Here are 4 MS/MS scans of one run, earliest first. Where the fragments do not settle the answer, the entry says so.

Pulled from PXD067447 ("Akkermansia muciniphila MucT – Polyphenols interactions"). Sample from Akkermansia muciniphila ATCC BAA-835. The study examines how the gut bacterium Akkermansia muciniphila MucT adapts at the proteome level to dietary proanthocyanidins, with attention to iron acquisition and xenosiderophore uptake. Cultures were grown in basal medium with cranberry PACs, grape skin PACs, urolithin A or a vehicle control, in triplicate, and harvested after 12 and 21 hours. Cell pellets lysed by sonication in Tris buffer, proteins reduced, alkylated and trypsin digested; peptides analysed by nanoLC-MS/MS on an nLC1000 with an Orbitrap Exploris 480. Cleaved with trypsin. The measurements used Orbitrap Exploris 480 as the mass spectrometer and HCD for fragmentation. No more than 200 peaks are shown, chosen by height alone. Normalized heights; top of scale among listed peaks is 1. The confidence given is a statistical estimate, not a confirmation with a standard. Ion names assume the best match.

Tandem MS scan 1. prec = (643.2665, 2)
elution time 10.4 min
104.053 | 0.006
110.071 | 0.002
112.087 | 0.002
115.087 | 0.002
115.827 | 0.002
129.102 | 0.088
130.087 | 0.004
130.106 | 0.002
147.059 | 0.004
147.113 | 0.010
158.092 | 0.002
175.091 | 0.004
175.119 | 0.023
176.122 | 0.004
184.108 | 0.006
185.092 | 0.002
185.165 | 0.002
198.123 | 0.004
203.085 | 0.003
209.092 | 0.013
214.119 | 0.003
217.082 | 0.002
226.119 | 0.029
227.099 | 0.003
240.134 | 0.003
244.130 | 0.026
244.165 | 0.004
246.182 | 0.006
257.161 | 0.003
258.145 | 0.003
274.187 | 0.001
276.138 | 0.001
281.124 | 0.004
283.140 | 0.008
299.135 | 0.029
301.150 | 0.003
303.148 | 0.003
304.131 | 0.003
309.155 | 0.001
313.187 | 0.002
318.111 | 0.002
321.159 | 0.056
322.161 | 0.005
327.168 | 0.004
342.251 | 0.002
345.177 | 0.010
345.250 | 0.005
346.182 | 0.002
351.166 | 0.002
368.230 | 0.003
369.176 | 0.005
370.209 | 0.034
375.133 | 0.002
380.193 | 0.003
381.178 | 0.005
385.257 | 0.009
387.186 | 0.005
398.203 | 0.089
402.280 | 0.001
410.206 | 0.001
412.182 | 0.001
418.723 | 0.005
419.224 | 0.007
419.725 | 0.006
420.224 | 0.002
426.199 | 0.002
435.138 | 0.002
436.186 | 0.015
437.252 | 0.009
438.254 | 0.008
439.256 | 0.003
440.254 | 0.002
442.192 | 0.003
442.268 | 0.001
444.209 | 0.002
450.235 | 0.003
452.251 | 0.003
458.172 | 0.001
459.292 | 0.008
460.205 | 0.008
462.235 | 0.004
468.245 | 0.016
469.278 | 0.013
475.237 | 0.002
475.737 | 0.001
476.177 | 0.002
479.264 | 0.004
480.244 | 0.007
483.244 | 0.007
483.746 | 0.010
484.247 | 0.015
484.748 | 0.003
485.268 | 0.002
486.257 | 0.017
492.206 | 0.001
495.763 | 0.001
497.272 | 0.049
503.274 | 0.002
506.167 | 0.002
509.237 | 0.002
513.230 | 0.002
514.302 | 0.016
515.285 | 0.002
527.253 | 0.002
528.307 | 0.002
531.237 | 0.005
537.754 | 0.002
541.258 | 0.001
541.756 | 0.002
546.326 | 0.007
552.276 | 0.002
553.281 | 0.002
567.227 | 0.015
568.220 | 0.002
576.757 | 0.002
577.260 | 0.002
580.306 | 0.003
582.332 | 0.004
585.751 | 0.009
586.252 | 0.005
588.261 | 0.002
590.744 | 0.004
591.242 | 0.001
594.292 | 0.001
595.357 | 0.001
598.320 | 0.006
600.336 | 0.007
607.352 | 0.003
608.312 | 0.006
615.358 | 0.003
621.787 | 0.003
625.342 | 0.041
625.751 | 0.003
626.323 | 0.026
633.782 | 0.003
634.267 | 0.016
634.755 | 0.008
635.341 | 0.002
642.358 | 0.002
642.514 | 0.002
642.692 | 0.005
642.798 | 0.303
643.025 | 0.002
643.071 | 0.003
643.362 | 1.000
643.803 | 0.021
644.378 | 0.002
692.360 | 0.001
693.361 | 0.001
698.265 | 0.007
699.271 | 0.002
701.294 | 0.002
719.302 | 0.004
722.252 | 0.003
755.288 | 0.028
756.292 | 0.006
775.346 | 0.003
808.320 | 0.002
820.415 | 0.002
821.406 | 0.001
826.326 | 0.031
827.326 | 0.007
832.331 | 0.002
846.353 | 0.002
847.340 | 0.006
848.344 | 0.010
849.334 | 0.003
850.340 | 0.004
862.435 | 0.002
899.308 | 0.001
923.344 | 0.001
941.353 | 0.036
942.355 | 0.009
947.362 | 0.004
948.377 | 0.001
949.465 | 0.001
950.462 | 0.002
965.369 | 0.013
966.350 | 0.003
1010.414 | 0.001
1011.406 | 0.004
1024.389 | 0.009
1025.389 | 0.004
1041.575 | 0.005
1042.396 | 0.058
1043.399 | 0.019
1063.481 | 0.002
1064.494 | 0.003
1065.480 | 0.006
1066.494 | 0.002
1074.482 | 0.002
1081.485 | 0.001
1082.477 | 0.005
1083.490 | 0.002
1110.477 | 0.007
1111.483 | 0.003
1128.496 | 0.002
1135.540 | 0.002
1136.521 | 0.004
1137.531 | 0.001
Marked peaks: 147.11 y1 +K; 321.16 y2 +C[Propionamide]; 436.19 y3 +D; 567.23 y4 +M; 698.27 y5 +M; 755.29 y6 +G; 826.33 y7 +A; 941.35 y8 +D; 1042.40 y9 +T; 585.75 y10++ +K; 244.13 b2 +DK; 345.18 b3 +T; 460.21 b4 +D; 531.24 b5 +A; 588.26 b6 +G; 719.30 b7 +M; 850.34 b8 +M; 965.37 b9 +D; 129.10 y1-H2O; 130.09 y1-NH3; 303.15 y2-H2O; 304.13 y2-NH3; 808.32 y7-H2O; 923.34 y8-H2O; 1024.39 y9-H2O; 226.12 b2-H2O; 327.17 b3-H2O; 442.19 b4-H2O; 513.23 b5-H2O; 701.29 b7-H2O; 832.33 b8-H2O; 947.36 b9-H2O; 634.76 p-NH3++; 375.13 int DAGM; 435.14 int GMMD; 104.05 Imm-M; 130.11 y1-H2O M+1; 322.16 y2 M+1; 346.18 b3 M+1; 586.25 y10++ M+1; 699.27 y5 M+1; 756.29 y6 M+1; 827.33 y7 M+1; 942.36 y8 M+1; 1025.39 y9-H2O M+1; 1043.40 y9 M+1
Best match: DKTDAGMMDC[Propionamide]K
How sure: highly likely, 90%

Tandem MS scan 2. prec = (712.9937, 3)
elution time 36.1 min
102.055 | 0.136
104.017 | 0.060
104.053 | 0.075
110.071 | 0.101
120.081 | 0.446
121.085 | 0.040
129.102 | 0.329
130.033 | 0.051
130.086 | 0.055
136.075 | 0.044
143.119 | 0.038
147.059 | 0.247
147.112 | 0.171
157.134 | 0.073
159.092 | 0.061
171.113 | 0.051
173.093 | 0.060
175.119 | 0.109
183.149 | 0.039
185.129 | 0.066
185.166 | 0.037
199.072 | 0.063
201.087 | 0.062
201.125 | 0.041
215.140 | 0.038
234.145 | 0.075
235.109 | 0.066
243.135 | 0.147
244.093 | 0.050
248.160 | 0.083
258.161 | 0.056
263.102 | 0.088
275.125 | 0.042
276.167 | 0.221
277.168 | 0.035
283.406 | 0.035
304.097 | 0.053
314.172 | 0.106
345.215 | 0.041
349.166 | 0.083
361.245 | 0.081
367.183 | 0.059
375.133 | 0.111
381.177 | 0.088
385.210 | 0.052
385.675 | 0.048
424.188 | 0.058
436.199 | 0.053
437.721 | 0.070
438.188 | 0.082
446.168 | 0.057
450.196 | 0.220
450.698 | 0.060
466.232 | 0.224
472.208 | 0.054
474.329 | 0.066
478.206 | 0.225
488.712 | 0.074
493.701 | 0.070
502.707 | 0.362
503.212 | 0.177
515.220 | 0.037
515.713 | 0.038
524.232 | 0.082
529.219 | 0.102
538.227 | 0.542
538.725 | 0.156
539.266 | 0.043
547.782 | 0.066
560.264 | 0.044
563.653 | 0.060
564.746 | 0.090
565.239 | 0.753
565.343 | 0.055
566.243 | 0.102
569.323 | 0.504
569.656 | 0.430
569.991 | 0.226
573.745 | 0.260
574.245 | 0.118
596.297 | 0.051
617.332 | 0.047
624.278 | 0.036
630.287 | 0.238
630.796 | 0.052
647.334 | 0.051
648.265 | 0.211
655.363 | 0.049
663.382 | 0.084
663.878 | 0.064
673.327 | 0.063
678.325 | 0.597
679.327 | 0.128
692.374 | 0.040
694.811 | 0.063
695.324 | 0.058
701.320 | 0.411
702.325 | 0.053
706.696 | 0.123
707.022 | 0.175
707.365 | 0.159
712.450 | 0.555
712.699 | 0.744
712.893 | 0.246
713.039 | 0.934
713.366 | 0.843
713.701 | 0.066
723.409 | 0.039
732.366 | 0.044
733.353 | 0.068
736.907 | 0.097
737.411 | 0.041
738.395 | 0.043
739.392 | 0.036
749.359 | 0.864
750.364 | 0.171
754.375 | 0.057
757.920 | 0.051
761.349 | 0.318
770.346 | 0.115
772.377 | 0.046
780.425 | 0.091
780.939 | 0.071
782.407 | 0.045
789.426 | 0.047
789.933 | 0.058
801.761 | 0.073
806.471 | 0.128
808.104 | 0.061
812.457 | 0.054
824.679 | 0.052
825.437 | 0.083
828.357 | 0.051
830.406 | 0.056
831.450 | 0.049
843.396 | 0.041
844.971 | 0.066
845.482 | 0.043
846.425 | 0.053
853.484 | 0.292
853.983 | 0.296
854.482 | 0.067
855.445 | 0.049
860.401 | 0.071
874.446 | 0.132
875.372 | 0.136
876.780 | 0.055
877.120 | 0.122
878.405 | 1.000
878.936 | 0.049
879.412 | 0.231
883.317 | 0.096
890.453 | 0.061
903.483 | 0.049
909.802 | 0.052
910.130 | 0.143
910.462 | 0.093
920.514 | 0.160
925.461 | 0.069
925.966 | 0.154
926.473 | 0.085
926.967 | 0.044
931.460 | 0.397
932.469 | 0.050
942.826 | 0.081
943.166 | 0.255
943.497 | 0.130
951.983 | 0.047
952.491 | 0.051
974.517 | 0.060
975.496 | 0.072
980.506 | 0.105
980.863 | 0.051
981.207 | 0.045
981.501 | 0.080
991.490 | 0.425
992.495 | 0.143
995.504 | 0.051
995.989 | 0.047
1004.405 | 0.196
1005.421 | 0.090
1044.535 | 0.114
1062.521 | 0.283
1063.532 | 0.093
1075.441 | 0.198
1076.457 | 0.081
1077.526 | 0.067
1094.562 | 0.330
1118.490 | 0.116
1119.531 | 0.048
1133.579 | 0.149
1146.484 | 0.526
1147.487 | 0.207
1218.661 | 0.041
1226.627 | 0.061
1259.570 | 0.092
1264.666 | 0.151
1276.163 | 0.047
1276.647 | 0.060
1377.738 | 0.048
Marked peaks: 175.12 y1 +R; 349.17 y3 +CA; 478.21 y4 +E; 565.24 y5 +S; 678.33 y6 +L; 749.36 y7 +A; 878.41 y8 +E; 991.49 y9 +L; 1062.52 y10 +A; 1133.58 y11 +A; 201.09 b2 +AE; 472.21 b4 +RD; 630.29 b6 +SA; 701.32 b7 +A; 875.37 b8 +C[Propionamide]; 438.19 b8++; 1004.41 b9 +E; 502.71 b9++; 1075.44 b10 +A; 538.23 b10++; 1146.48 b11 +A; 573.75 b11++; 1259.57 b12 +L; 694.81 b13++ +E; 860.40 y8-H2O; 493.70 b9-H2O++; 529.22 b10-H2O++; 564.75 b11-H2O++; 173.09 a2; 673.33 a7; 1118.49 a11; 157.13 int AL-CO; 185.13 int AL; 201.13 int LS; 215.14 int LE-CO; 243.14 int LE; 304.10 int C[Propionamide]E; 314.17 int ALE; 375.13 int AC[Propionamide]E; 385.21 int EAAL; 446.17 int AAC[Propionamide]E; 102.06 Imm-E; 503.21 b9++ M+1; 538.73 b10++ M+1; 566.24 y5 M+1; 574.25 b11++ M+1; 679.33 y6 M+1; 702.33 b7 M+1; 750.36 y7 M+1; 879.41 y8 M+1; 992.50 y9 M+1; 1063.53 y10 M+1; 1147.49 b11 M+1
Best match: AERDSAAC[Propionamide]EAALEALSECAR
How sure: more likely than not, 75%

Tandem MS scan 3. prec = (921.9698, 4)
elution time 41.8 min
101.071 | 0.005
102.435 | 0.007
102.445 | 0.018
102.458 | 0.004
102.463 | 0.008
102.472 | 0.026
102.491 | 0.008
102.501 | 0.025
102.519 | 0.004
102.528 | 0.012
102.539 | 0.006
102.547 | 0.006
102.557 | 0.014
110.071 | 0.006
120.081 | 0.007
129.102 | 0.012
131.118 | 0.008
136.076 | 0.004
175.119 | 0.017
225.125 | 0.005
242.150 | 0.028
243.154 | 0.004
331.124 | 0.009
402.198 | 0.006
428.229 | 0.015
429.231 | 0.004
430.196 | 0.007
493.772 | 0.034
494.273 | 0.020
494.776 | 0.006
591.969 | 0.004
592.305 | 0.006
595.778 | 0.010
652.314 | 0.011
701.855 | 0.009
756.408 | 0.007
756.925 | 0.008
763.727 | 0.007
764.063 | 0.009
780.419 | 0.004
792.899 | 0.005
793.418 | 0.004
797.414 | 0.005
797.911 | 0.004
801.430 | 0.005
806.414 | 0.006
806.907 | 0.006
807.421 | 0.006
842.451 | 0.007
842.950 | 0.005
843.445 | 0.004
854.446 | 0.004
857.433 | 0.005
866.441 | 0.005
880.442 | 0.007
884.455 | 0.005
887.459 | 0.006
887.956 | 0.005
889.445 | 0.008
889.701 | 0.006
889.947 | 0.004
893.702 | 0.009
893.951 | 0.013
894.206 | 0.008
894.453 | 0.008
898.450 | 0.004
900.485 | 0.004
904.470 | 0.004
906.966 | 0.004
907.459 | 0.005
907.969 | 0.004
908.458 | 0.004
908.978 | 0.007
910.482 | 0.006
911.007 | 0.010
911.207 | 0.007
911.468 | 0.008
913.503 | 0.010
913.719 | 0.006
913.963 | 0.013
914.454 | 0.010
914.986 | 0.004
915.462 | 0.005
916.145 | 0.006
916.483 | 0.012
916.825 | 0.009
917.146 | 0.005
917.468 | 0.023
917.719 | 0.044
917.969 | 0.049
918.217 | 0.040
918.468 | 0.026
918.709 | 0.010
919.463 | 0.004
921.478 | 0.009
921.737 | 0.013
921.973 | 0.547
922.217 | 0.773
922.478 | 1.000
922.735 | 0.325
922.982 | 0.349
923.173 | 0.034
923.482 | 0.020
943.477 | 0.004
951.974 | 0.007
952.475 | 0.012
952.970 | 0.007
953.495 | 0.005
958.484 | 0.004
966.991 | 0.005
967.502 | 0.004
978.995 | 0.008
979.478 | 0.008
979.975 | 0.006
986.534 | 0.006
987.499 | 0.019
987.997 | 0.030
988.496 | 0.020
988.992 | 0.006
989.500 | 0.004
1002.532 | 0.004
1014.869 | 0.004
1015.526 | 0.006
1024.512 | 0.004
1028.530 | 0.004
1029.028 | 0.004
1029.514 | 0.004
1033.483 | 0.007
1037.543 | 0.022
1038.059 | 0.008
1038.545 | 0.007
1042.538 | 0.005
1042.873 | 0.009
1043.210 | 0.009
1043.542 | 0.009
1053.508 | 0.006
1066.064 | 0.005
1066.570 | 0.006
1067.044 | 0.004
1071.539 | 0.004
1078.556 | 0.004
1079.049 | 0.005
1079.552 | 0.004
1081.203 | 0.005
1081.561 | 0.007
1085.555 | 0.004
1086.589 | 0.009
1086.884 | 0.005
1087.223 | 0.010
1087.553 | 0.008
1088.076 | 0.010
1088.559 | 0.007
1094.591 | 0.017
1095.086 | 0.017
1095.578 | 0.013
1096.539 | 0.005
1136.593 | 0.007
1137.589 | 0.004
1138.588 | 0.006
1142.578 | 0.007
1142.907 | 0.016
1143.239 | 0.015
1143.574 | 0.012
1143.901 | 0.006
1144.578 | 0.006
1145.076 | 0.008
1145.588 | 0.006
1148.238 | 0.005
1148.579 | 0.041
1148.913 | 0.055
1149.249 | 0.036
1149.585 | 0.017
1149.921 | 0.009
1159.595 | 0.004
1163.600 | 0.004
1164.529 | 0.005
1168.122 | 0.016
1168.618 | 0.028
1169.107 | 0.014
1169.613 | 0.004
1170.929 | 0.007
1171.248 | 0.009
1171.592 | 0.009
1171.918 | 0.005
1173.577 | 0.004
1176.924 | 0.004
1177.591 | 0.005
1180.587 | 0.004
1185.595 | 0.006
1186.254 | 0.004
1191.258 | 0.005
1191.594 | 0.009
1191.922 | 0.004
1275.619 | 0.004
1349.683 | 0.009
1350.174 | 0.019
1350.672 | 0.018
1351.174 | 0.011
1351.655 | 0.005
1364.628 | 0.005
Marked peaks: 175.12 y1 +R; 986.53 y9; 493.77 y9++; 887.46 y16++; 591.97 y16+++; 951.97 y17++ +E; 987.50 y18++ +A; 1042.54 y29+++; 1148.24 y31+++ +WM; 242.15 b2 +IQ; 428.23 b3 +W; 806.41 b14++; 1163.60 b21++; 1349.68 b24++ +RTD; 1185.60 y11-NH3; 756.41 y14-NH3++; 943.48 y17-NH3++; 979.00 y18-NH3++; 1028.53 y19-NH3++; 1078.56 y20-H2O++; 225.13 b2-NH3; 797.41 b14-H2O++; 917.47 p-NH3++++; 101.07 Imm-Q; 243.15 b2 M+1; 429.23 b3 M+1; 494.27 y9++ M+1; 494.78 y9++ M+2; 592.31 y16+++ M+1; 797.91 b14-H2O++ M+1; 887.96 y16++ M+1; 917.72 p-NH3++++ M+1; 917.97 p-NH3++++ M+2; 918.22 p-NH3++++ M+3; 952.48 y17++ M+1; 952.97 y17++ M+2; 988.00 y18++ M+1; 988.50 y18++ M+2; 988.99 y18++ M+3; 1029.03 y19-NH3++ M+1; 1042.87 y29+++ M+1; 1043.21 y29+++ M+2; 1043.54 y29+++ M+3; 1079.05 y20-H2O++ M+1; 1079.55 y20-H2O++ M+2; 1148.58 y31+++ M+1; 1148.91 y31+++ M+2; 1149.25 y31+++ M+3; 1350.17 b24++ M+1; 1350.67 b24++ M+2; 1351.17 b24++ M+3
Best match: IQWMPRPIISCANTVAENMGIRTDSPLASEARR via the M+1 peak
How sure: less likely, 35%

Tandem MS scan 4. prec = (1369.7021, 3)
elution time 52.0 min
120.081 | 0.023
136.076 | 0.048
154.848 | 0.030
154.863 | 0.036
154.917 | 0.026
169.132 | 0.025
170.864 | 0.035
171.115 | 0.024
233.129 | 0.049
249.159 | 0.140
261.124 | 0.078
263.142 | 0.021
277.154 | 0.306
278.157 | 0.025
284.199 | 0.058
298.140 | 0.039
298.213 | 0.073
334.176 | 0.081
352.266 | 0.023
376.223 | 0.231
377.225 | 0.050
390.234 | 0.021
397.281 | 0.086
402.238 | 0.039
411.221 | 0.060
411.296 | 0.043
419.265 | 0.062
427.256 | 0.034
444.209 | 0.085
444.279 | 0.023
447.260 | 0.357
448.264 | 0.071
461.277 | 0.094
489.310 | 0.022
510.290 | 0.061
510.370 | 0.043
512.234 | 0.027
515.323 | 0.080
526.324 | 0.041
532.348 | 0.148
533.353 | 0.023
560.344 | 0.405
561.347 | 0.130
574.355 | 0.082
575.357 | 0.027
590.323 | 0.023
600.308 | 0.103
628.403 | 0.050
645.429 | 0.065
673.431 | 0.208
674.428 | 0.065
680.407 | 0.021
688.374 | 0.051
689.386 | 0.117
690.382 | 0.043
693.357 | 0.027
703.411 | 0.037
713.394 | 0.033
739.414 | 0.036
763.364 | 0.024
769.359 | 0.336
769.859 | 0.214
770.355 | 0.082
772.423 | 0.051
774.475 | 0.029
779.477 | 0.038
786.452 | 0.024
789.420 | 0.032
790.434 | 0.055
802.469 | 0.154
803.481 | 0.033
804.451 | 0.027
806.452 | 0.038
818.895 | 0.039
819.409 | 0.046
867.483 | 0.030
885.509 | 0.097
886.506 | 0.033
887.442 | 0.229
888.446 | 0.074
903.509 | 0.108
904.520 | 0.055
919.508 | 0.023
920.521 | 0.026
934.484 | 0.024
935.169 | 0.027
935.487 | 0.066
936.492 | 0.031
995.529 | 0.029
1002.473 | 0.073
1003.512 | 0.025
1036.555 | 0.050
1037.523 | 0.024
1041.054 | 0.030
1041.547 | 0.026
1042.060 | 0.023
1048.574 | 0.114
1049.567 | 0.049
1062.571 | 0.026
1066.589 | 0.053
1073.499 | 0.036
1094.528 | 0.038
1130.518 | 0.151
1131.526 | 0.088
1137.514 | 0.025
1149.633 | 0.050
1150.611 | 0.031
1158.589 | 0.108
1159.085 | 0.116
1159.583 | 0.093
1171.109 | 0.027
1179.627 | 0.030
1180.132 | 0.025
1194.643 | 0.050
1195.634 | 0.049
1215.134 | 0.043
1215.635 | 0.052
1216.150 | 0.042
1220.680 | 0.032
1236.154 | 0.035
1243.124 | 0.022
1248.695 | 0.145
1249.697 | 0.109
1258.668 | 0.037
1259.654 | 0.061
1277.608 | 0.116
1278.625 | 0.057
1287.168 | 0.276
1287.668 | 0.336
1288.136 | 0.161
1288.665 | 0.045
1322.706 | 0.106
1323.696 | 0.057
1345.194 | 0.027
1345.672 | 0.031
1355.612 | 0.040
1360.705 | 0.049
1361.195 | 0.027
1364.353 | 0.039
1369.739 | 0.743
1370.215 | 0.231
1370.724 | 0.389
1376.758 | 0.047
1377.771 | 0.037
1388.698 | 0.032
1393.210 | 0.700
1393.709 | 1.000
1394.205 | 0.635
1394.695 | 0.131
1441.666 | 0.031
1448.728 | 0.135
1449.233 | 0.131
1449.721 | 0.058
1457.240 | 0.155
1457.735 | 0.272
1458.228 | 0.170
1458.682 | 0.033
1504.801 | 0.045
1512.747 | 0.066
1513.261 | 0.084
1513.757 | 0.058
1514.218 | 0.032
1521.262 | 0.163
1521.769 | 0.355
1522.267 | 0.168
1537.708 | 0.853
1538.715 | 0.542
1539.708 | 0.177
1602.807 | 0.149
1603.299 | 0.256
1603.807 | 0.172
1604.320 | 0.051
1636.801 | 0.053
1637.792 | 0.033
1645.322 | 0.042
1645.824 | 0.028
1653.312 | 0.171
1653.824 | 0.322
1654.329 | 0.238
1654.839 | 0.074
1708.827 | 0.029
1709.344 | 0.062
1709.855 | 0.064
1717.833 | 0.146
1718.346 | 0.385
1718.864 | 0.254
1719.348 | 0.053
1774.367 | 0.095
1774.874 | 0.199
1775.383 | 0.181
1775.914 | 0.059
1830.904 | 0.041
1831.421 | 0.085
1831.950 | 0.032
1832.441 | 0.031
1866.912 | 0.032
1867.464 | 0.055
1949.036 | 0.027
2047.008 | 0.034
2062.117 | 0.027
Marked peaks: 444.21 y4; 600.31 y5 +R; 713.39 y6 +I; 887.44 y7 +C[Propionamide]; 1002.47 y8 +D; 1073.50 y9 +A; 1130.52 y10 +G; 1277.61 y11 +F; 1537.71 y13 +PY; 769.36 y13++; 1636.80 y14 +V; 818.90 y14++; 2047.01 y18; 1158.59 y20++ +RI; 1215.13 y21++ +I; 1258.67 y22++ +S; 1287.17 y23++ +G; 1393.21 y25++ +PD; 1457.24 y26++ +Q; 1521.26 y27++ +Q; 1602.81 y28++ +Y; 1653.31 y29++ +T; 1717.83 y30++ +E; 1774.37 y31++ +L; 1830.90 y32++ +L; 277.15 b2 +LY; 376.22 b3 +V; 447.26 b4 +A; 560.34 b5 +L; 673.43 b6 +L; 802.47 b7 +E; 903.51 b8 +T; 1066.59 b9 +Y; 1194.64 b10 +Q; 1322.71 b11 +Q; 1179.63 b21++; 1236.15 b22++ +L; 1448.73 y26-NH3++; 1512.75 y27-NH3++; 1708.83 y30-H2O++; 885.51 b8-H2O; 1048.57 b9-H2O; 1171.11 b21-NH3++; 249.16 a2; 419.27 a4; 532.35 a5; 645.43 a6; 774.48 a7; 233.13 int PY-CO; 261.12 int PY; 284.20 int VAL; 298.14 int PEA; 298.21 int ALL; 334.18 int YVA; 397.28 int VALL; 411.22 int IPEA; 427.26 int ALLE; 510.29 int PEALV; 120.08 Imm-F; 136.08 Imm-Y; 278.16 b2 M+1; 377.23 b3 M+1; 448.26 b4 M+1; 533.35 a5 M+1; 561.35 b5 M+1; 769.86 y13++ M+1; 770.36 y13++ M+2; 886.51 b8-H2O M+1; 888.45 y7 M+1; 904.52 b8 M+1; 1131.53 y10 M+1; 1159.09 y20++ M+1; 1159.58 y20++ M+2; 1180.13 b21++ M+1; 1215.64 y21++ M+1; 1287.67 y23++ M+1; 1393.71 y25++ M+1; 1394.21 y25++ M+2; 1394.70 y25++ M+3; 1449.23 y26-NH3++ M+1; 1457.74 y26++ M+1; 1458.23 y26++ M+2; 1513.26 y27-NH3++ M+1; 1513.76 y27-NH3++ M+2; 1521.77 y27++ M+1; 1522.27 y27++ M+2; 1538.72 y13 M+1; 1539.71 y13 M+2; 1603.30 y28++ M+1; 1603.81 y28++ M+2; 1604.32 y28++ M+3; 1637.79 y14 M+1; 1653.82 y29++ M+1; 1654.33 y29++ M+2; 1654.84 y29++ M+3; 1718.35 y30++ M+1; 1774.87 y31++ M+1; 1775.38 y31++ M+2; 1831.42 y32++ M+1
Best match: LYVALLETYQQPDGSIRIPEALVPYFGADC[Propionamide]IRPEQA
How sure: highly likely, 90%